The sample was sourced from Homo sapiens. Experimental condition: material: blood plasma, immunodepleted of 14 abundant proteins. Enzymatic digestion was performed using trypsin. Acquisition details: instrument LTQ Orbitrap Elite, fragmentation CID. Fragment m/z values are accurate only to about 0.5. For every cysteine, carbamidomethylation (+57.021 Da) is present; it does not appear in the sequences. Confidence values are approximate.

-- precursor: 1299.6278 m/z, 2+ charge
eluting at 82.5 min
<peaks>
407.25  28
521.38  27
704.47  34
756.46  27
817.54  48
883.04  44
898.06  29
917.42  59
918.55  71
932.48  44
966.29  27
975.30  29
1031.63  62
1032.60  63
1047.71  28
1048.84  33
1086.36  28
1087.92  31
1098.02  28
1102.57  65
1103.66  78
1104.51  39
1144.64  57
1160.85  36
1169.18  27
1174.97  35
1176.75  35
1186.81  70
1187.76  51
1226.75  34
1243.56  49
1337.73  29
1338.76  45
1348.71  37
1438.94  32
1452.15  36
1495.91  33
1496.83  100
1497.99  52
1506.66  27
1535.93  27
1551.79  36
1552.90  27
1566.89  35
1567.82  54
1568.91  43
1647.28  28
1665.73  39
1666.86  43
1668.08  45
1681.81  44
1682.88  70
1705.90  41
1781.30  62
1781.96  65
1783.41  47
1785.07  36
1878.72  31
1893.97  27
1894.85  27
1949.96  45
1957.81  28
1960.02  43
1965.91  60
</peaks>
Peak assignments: 407.25 y3 +EMK | 704.47 y6 +ALI | 817.54 y7 +I | 932.48 y8 +D | 1337.73 y11 +YQN | 1495.91 y13 +GT | 1566.89 y14 +A | 1681.81 y15 +N(deam) | 1186.81 y20++ | 917.42 b7 | 1032.60 b8 +N(deam) | 1103.66 b9 +A | 1666.86 b14 | 1965.91 b17 +DIA | 1226.75 b21++ | 1086.36 b9-NH3 | 1243.56 b11-H2O or y21++ | 1104.51 b9 13C
Peptide: IIFHENYN(deam)AGTYQNDIALIEMK
Probability correct: 40%
Alternatives: IIFHENYNAGTYQN(deam)DIALIEMK 40%; other 20%
The site of the modification is ambiguous.
Neutral mass: 2597.241 Da